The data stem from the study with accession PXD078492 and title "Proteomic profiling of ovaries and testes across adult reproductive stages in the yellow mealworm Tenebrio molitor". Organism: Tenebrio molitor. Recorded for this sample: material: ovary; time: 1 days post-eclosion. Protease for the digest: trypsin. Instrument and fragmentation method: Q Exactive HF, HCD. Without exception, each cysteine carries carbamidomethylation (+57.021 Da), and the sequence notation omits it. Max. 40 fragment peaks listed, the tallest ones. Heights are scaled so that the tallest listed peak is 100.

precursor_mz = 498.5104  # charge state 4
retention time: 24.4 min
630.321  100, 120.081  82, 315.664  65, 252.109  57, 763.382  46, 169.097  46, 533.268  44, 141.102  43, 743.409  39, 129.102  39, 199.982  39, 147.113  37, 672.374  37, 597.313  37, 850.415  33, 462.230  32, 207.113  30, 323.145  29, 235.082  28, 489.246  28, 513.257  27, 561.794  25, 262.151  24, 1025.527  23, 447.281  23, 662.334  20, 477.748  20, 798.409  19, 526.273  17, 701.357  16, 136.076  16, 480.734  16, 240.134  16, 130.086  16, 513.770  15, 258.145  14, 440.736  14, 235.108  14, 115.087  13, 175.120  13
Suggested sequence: KKEEAPAEAAPAPAPAAESR
Match confidence: almost certain
Close rivals: none in contention
Formula: C85H139N25O30 | Calculated mass: 1990.0120 Da | Precursor error: +0.3 ppm | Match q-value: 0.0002 | Source protein: EF-hand domain-containing protein (GEV33_003189, A0A8J6HQ82) | Position in protein: 132-151 | Species: Tenebrio molitor | Precursor neutral mass: 1990.012 Da
Annotated peaks:
b2²⁺ 129.102
y1 175.120
int APA 240.134
b4²⁺ 258.145
y2 262.151
y6²⁺ 315.664
y4 462.230
b9²⁺ 477.748
y5 533.268
b11²⁺ 561.794
b12²⁺ 597.313
y6 630.321
y7 701.357
y8 798.409
b10 1025.527